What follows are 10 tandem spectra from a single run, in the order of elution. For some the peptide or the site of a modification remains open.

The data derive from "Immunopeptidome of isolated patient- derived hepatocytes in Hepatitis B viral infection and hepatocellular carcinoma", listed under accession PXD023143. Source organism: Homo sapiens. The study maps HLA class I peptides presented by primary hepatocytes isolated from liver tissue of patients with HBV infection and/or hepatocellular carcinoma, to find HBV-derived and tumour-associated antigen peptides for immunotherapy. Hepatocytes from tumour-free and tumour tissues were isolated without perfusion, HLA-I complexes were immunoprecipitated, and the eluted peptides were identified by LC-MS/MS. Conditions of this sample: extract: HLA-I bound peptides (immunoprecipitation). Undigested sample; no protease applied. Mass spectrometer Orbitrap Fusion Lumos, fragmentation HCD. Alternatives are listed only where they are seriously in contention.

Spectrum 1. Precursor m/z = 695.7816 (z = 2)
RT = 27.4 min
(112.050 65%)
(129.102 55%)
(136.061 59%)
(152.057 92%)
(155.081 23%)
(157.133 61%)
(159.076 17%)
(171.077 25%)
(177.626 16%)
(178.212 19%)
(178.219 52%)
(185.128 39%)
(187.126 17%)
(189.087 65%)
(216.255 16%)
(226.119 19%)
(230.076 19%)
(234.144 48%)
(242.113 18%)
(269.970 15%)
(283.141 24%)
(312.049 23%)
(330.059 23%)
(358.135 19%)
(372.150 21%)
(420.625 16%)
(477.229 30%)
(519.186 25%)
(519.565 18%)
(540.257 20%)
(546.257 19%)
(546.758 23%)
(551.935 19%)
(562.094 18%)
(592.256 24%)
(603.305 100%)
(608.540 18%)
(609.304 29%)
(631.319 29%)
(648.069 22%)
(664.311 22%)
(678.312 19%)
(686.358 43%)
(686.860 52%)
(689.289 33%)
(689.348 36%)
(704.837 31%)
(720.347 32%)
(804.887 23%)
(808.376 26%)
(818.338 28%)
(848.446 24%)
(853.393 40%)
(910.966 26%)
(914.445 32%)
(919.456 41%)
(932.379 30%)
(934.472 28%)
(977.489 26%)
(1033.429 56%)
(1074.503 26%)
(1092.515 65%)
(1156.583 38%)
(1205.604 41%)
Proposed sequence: NDQTNEGIM[Oxidation]HES, 0.90
Calculated mass: 1389.5467 Da
Error: +1.4 ppm
Protein's organism: Homo sapiens
Annotated peaks:
ion	m/z
y3	372.150
y4	519.186
y6	689.289
y7	818.338
y8	932.379
y9	1033.429
b2	230.076
b3	358.135

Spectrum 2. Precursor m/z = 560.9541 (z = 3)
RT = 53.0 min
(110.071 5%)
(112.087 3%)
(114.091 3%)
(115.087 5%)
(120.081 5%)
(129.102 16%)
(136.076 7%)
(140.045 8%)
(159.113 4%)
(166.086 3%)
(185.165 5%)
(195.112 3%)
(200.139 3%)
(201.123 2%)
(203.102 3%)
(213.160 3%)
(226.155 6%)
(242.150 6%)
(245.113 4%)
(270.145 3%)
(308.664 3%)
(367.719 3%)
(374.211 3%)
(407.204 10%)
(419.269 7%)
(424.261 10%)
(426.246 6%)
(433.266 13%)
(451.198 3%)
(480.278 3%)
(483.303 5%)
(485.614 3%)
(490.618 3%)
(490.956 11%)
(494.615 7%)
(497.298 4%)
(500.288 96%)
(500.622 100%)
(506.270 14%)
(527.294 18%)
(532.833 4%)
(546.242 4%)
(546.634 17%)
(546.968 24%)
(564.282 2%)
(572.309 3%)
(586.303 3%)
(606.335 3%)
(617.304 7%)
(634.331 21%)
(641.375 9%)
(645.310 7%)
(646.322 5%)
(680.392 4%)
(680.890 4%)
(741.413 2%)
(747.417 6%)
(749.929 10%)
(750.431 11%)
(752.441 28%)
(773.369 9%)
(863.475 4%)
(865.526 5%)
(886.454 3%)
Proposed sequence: no peptide assigned

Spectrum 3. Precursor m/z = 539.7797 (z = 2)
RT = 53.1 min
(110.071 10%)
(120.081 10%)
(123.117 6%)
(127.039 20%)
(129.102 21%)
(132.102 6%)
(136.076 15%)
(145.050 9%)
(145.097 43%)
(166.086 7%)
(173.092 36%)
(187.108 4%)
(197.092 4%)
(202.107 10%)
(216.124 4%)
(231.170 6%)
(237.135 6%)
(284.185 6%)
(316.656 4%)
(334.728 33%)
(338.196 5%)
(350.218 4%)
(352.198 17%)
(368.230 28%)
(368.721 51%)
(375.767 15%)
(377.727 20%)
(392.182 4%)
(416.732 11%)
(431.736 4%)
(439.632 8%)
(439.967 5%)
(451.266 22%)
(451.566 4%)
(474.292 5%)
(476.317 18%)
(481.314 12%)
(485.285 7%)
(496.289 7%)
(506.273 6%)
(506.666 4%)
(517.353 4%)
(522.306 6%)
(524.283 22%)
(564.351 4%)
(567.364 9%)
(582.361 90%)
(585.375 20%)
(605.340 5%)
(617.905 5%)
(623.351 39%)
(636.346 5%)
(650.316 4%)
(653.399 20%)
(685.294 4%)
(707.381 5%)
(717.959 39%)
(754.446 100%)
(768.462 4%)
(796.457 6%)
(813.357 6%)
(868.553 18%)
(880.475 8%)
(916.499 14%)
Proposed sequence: unidentified

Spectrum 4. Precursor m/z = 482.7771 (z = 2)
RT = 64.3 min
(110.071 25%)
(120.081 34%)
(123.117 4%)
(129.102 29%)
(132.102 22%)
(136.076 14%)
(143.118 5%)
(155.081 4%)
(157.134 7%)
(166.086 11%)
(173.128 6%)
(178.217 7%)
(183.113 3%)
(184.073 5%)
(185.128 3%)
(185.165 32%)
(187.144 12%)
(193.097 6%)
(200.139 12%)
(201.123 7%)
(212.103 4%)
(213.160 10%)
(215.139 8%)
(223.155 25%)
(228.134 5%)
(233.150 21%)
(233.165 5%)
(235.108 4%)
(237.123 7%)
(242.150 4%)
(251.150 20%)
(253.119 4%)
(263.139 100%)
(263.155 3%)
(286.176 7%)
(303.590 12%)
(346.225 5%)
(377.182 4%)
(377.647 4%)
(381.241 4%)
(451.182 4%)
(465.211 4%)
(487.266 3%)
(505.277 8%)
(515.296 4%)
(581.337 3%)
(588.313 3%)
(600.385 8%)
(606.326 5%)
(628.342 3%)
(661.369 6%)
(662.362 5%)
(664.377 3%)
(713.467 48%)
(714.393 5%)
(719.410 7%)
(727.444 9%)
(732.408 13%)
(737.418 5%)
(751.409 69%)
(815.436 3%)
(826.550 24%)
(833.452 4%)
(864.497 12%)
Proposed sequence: NLKGTFATL, 0.80
Annotated peaks:
ion	m/z
y1	132.102
y2	233.150
y7	737.418
b2	228.134
b6	661.369
b7	732.408
b8	833.452
y2-H2O	215.139
y3-H2O	286.176
y7-H2O	719.410
b7-H2O	714.393
b8-H2O	815.436
a2	200.139
F immonium	120.081
Looks chimeric with: VLSSRLAFA, 2+, precursor 482.28. Ions: b2 213.160, y2 237.123, y6 664.377, b7 727.444, y7 751.409, y8 864.497

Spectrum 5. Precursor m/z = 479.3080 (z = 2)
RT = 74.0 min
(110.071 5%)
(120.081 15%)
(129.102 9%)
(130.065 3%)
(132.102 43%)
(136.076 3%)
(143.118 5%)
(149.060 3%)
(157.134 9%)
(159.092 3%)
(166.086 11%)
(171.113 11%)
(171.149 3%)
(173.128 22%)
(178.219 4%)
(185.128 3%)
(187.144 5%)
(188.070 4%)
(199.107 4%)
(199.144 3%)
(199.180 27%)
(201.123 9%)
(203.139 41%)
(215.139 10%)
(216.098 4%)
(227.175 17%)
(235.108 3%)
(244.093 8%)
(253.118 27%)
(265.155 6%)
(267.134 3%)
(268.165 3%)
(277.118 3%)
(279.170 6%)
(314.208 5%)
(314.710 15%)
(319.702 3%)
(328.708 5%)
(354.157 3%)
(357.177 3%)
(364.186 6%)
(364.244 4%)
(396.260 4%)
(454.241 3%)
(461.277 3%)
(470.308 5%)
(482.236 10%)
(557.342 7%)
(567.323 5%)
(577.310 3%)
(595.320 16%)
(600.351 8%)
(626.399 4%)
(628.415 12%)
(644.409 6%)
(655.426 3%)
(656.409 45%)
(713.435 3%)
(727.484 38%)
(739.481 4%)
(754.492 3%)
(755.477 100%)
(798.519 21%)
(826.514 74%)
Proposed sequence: SLIRSVVAL, 0.99
Calculated mass: 956.6019 Da
Error: -0.4 ppm
Protein's organism: Homo sapiens
Annotated peaks:
ion	m/z
y1	132.102
y2	203.139
y6	644.409
b2	201.123
b3	314.208
b4	470.308
b5	557.342
b5(2+)	279.170
b6	656.409
b6(2+)	328.708
b7	755.477
b8	826.514
y2-H2O	185.128
y6-H2O	626.399
y7-H2O	739.481
b6-H2O(2+)	319.702
a2	173.128
a6	628.415
a7	727.484
a8	798.519
internal VA-CO	143.118
internal VA	171.113
internal VV-CO	171.149
internal VV	199.144
internal LI-CO	199.180
internal LI	227.175

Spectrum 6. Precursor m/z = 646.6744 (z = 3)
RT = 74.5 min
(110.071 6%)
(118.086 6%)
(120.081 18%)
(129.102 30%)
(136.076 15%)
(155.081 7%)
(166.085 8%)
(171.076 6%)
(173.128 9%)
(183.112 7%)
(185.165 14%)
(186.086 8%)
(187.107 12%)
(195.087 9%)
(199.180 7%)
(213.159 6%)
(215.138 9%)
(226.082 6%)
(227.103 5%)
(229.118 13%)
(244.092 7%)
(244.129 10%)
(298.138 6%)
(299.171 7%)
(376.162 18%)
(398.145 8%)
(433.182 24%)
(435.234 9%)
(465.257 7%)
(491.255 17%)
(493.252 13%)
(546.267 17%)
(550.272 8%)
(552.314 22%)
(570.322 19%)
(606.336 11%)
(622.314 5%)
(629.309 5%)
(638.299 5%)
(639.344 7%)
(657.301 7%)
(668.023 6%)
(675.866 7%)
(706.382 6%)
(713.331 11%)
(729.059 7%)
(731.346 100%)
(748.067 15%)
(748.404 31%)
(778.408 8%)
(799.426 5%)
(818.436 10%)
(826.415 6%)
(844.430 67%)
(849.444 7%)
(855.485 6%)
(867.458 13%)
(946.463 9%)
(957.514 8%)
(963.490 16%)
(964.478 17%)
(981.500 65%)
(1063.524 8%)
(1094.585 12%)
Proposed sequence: ENVKVPEANILGQIGHGY, 0.99
Calculated mass: 1937.0007 Da
Error: +0.4 ppm
Protein's organism: Homo sapiens
Annotated peaks:
ion	m/z
y3	376.162
y4	433.182
y5	546.267
y7	731.346
y8	844.430
y9	957.514
b2	244.092
b5	570.322
b8	867.458
b9	981.500
b9(2+)	491.255
b10	1094.585
y6-NH3	657.301
b2-H2O	226.082
b5-H2O	552.314
b7-H2O	778.408
b8-H2O	849.444
b9-H2O	963.490
b9-NH3	964.478
internal AN	186.086
internal GH	195.087
internal PE	227.103
internal PEA	298.138
internal ANI	299.171
H immonium	110.071
Y immonium	136.076

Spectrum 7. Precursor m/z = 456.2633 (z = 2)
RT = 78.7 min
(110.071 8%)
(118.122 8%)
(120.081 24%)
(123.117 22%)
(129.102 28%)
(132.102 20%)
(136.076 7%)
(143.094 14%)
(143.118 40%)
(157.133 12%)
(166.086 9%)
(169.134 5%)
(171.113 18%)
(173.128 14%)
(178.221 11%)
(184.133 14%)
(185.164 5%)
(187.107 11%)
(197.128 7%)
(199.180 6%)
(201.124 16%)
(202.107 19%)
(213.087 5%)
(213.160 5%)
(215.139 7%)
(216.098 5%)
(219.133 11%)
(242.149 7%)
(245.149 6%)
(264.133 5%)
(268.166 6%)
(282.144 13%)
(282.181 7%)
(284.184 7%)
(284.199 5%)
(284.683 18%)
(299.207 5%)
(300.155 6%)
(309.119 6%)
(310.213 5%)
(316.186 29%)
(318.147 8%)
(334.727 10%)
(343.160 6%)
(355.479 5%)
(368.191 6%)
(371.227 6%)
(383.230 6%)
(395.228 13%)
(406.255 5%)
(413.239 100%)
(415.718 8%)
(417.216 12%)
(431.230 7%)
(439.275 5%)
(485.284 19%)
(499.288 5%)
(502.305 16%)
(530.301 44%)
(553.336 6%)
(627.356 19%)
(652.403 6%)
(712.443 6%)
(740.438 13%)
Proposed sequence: GLLSQPPSL, 0.80 or SGALGLPPSL, 0.15
The fragments do not clearly separate these candidates.
Annotated peaks, taking the likeliest candidate:
ion	m/z
y1	132.102
y2	219.133
y3	316.186
y4	413.239
b2	171.113
b3	284.199
b4	371.227
b5	499.288
y2-H2O	201.124
y4-H2O	395.228
a2	143.118
internal PPS-H2O	264.133
internal PPS	282.144

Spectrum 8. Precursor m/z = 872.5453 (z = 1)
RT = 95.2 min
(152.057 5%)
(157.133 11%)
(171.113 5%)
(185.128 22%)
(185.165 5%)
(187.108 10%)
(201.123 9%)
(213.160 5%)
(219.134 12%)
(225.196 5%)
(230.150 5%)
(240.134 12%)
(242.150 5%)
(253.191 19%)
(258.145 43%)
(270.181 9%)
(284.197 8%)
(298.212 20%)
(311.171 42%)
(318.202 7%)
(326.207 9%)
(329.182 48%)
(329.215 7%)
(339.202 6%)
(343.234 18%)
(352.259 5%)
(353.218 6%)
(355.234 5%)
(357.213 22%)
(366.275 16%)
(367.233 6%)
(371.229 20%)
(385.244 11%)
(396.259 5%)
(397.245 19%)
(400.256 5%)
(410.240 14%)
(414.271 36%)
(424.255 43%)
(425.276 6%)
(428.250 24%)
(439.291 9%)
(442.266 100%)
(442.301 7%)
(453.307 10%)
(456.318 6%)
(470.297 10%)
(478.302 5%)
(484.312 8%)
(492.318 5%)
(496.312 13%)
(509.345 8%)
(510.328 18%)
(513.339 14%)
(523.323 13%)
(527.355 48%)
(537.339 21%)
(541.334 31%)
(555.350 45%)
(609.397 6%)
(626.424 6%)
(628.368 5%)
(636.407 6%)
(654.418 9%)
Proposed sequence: ALLSGIVSI, 0.95
Calculated mass: 871.5379 Da
Error: +0.2 ppm
Protein's organism: Homo sapiens
Annotated peaks:
ion	m/z
y2	219.134
y3	318.202
b2	185.128
b3	298.212
b4	385.244
b5	442.266
b6	555.350
b7	654.418
y2-H2O	201.123
y5-H2O	470.297
b4-H2O	367.233
b5-H2O	424.255
b6-H2O	537.339
b7-H2O	636.407
a2	157.133
a5	414.271
a6	527.355
a7	626.424
internal LSG-H2O	240.134
internal LSG	258.145
internal GIV	270.181
internal SGIV	357.213
internal LLSG	371.229

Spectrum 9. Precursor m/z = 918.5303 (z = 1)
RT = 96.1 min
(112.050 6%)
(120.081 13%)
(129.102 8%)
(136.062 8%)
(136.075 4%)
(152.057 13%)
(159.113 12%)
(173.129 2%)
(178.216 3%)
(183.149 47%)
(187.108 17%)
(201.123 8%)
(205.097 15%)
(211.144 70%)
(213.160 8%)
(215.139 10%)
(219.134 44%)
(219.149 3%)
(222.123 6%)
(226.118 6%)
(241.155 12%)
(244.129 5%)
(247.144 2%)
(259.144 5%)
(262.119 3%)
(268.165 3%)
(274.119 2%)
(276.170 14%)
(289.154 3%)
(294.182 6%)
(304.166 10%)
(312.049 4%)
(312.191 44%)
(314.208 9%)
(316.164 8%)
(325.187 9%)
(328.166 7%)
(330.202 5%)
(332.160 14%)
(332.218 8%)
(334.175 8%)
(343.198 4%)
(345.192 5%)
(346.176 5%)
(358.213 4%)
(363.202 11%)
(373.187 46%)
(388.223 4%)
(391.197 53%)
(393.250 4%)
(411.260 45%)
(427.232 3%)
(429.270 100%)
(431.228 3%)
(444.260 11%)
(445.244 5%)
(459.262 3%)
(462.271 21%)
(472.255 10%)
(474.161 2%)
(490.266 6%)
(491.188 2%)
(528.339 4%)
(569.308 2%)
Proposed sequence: SVFGVPLTV, 0.95
Calculated mass: 917.5222 Da
Error: +0.9 ppm
Protein's organism: Homo sapiens
Annotated peaks:
ion	m/z
y2	219.134
y3	332.218
y4	429.270
y5	528.339
b2	187.108
b3	334.175
b4	391.197
b5	490.266
y2-H2O	201.123
y3-H2O	314.208
y4-H2O	411.260
b4-H2O	373.187
b5-H2O	472.255
b6-H2O	569.308
a2	159.113
a4	363.202
a5	462.271
internal PL-CO	183.149
internal FG	205.097
internal PL	211.144
internal LT	215.139
internal VF-CO	219.149
internal VF	247.144
internal PLT-H2O	294.182
internal VFG	304.166
internal PLT	312.191
F immonium	120.081

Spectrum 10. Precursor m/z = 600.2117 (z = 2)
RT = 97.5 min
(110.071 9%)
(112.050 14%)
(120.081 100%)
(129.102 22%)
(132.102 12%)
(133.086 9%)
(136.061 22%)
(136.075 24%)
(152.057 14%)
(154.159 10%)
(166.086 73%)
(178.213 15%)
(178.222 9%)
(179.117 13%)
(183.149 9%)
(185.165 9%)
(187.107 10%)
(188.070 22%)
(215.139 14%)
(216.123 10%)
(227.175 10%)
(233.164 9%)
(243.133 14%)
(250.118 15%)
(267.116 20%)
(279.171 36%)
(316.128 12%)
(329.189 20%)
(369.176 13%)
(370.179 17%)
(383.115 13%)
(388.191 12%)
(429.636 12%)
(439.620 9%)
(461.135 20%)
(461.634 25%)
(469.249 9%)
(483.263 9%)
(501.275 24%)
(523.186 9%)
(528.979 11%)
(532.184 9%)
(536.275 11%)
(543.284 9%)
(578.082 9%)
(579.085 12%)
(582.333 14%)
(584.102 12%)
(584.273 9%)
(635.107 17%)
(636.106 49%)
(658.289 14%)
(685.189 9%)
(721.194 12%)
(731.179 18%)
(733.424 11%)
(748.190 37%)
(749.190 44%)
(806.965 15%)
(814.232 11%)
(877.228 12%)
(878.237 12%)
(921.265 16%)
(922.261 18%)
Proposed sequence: no confident match